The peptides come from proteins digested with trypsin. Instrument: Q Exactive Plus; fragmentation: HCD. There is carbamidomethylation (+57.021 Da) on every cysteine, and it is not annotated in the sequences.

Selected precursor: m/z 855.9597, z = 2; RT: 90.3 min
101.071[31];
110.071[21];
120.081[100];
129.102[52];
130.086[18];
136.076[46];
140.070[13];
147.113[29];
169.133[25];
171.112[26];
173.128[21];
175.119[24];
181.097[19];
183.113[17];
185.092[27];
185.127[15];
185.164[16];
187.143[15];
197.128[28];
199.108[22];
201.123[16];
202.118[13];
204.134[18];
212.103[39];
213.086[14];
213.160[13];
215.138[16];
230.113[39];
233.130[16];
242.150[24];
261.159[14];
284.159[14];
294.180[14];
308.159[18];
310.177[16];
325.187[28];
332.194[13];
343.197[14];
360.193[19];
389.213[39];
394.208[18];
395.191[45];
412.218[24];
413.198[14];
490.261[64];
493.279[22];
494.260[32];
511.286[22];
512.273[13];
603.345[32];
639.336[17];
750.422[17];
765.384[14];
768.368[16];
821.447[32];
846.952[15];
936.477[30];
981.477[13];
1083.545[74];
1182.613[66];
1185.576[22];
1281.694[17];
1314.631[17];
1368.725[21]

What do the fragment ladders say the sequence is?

Charge 2+ and m/z 855.9597 put the neutral mass of the precursor at 1709.905 Da.

y series (read from the C-terminus; start 19.018, water plus a proton):
y1 147.113: +128.095 = K
y2 204.134: +57.021 = G
y3 332.194: +128.060 = Q
y4 389.213: +57.019 = G
y5 490.261: +101.048 = T
y6 603.345: +113.084 = L/I
y8 821.447: +218.102 = a gap consistent with A + F
y9 936.477: +115.030 = D
y10 1083.545: +147.068 = F
y11 1182.613: +99.068 = V
y13 1368.725: +186.112 = a gap consistent with S + V
Intact peptide (MH+) less the final y ion: 342.19 = a gap consistent with R + W

b series | from N-terminus | start H+ (1.007):
b2 230.113: +229.106 = a gap consistent with Q + T
b3 343.197: +113.084 = L/I

The steps fix <gap 229.106>L<gap 186.112>VFD<gap 218.102>LTGQGK, where a mass stands for residues that they leave open. I and L are not distinguished.

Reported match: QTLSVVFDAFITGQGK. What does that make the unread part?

229.106: QT, 229.106 by calculation
186.112: SV, 186.100 by calculation
218.102: AF, 218.106 by calculation
The whole peptide comes to 1709.899 Da, against 1709.905 measured.

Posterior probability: 0.99
Assignments: 147.113 -> y1, 204.134 -> y2, 332.194 -> y3, 389.213 -> y4, 490.261 -> y5, 603.345 -> y6, 821.447 -> y8, 936.477 -> y9, 1083.545 -> y10, 1182.613 -> y11, 1368.725 -> y13, 230.113 -> b2, 343.197 -> b3, 129.102 -> y1-H2O, 130.086 -> y1-NH3, 212.103 -> b2-H2O, 213.086 -> b2-NH3, 325.187 -> b3-H2O, 412.218 -> b4-H2O, 413.198 -> b4-NH3, 511.286 -> b5-H2O, 512.273 -> b5-NH3, 101.071 -> a1, 202.118 -> a2, 846.952 -> p-H2O^2, 173.128 -> int(LS-CO), 183.113 -> int(LS-H2O), 187.143 -> int(TL-CO), 197.128 -> int(TL-H2O), 201.123 -> int(LS), 215.138 -> int(TL), 261.159 -> int(FI), 120.081 -> imm. F